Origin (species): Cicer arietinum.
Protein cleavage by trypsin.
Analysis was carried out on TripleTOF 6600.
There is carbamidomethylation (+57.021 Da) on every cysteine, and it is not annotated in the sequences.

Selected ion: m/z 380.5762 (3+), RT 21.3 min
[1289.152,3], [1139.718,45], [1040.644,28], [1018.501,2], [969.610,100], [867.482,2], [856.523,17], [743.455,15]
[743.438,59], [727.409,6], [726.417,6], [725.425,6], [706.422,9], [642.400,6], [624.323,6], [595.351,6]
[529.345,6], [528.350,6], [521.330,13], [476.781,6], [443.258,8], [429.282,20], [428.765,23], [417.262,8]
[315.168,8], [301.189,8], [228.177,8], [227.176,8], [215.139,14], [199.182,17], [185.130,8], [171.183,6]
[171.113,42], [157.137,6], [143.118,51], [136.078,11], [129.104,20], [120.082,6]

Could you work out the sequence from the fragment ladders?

Charge 3+ and m/z 380.5762 put the neutral mass of the precursor at 1138.707 Da.

y-ion ladder, read starting at the C-terminus, from H2O plus a proton (19.018):
y? 301.189: +282.171 = a gap of unknown composition
y? 429.282: +128.093 = K
y? 528.350: +99.068 = V
y? 642.400: +114.050 = N
y? 743.438: +101.038 = T
y? 856.523: +113.085 = L/I
y? 969.610: +113.087 = L/I
y? 1040.644: +71.034 = A
End of the y ladder to MH+: 99.07 = V

Sequence with mass gaps: VALLTNVK<gap 282.171>. Leu and Ile weigh the same, so both are written L.

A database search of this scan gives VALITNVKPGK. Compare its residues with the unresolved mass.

PGK accounts for the 282.171 gap (calc. 282.169).
The whole peptide comes to 1138.707 Da, against 1138.707 measured.

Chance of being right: 99%
Interpreted peaks: 143.118 [a2], 171.113 [b2], 185.130 [internal-AL], 199.182 [internal-LI-CO], 215.139 [internal-IT], 227.176 [internal-LI], 301.189 [y3], 315.168 [internal-TNV], 428.765 [y8++], 429.282 [y4], 528.350 [y5], 595.351 [b6-NH3], 642.400 [y6], 725.425 [y7-H2O], 726.417 [y7-NH3], 743.438 [y7], 856.523 [y8], 969.610 [y9], 1040.644 [y10], 1139.718 [precursor]